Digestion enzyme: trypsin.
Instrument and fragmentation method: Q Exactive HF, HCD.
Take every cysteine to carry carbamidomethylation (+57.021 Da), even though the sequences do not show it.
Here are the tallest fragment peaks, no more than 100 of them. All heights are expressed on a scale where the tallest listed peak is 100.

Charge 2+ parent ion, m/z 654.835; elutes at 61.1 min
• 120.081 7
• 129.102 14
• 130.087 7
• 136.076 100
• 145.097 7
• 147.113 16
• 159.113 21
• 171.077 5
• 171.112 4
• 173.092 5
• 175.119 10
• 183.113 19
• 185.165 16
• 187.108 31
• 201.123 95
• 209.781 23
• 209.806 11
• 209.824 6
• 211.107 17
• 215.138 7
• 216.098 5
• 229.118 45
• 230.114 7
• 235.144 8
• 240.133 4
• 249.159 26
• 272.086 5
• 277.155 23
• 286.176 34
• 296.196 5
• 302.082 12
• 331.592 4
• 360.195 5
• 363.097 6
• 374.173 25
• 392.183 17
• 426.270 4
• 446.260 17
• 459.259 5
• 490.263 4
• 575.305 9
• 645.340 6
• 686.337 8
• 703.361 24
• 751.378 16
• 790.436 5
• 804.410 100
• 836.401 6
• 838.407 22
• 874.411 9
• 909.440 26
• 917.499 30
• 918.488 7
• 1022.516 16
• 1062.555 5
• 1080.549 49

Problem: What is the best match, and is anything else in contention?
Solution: EVYLTQEGLEK (confident)

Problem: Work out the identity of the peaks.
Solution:
136.076  imm Y
804.410  y7
201.123  a2
1080.549  y9
229.118  b2
917.499  y8
249.159  internal YL-CO
374.173  b3-H2O
703.361  y6
277.155  internal YL
392.183  b3
446.260  y4
211.107  b2-H2O
147.113  y1
129.102  y1-H2O
575.305  y5
686.337  y6-NH3
215.138  internal LT
230.114  internal TQ
130.087  y1-NH3
1062.555  y9-H2O
171.112  internal GL
Further peaks fit a co-eluting peptide: SVVLASGGFGANTK (2+, m/z 654.35): b2 187.108, b3 286.176, y5 490.263, y8 751.378, y9 838.407, y10 909.440